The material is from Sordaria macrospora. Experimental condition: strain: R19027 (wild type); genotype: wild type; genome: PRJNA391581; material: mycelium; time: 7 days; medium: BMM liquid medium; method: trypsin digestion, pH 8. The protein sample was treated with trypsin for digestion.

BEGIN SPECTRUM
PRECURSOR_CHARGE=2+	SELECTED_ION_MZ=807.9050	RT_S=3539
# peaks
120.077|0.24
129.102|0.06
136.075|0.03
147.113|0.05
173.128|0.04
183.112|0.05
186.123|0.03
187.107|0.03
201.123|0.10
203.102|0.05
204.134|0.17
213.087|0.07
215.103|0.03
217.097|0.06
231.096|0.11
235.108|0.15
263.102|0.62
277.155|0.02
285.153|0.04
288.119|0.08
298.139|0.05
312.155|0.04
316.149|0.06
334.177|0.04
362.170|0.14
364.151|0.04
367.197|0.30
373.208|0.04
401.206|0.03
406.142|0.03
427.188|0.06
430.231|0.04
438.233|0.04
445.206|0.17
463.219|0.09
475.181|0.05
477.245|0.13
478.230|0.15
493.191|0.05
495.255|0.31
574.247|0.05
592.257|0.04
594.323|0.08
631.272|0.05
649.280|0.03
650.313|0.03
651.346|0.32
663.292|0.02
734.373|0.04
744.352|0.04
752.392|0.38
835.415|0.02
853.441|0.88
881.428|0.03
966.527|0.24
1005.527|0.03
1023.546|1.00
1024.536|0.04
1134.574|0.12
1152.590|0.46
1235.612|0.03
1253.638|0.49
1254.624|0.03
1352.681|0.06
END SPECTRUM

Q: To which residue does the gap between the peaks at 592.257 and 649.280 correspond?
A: The gap is 57.023, which matches glycine (G), residue mass 57.021.

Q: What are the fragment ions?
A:
- y1-H2O, 129.102
- imm Y, 136.075
- y1, 147.113
- internal-VT-CO, 173.128
- internal-VT-H2O, 183.112
- y2-H2O, 186.123
- y2-NH3, 187.107
- internal-VT, 201.123
- internal-TT, 203.102
- y2, 204.134
- internal-TE-H2O, 213.087
- internal-DV, 215.103
- internal-TE, 231.096
- a2, 235.108
- b2, 263.102
- internal-GVQ, 285.153
- internal-TEG, 288.119
- internal-DVT-H2O, 298.139
- internal-DVT, 316.149
- a3, 334.177
- b3, 362.170
- y3, 367.197
- internal-GLTT, 373.208
- internal-TEGL, 401.206
- b4-H2O, 445.206
- b4, 463.219
- y4-H2O, 477.245
- y4-NH3, 478.230
- y4, 495.255
- b5-H2O, 574.247
- b5, 592.257
- y5, 594.323
- b6-H2O, 631.272
- b6, 649.280
- y6, 651.346
- y14 2+, 734.373
- b7-H2O, 744.352
- y7, 752.392
- y8, 853.441
- y9, 966.527
- y10-H2O, 1005.527
- y10, 1023.546
- y11-H2O, 1134.574
- y11, 1152.590
- y12, 1253.638

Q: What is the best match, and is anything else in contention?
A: FDVTEGLTTGVQYGK (0.99)

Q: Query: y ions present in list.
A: y1, y2, y3, y4, y5, y6, y7, y8, y9, y10, y11, y12 and y14.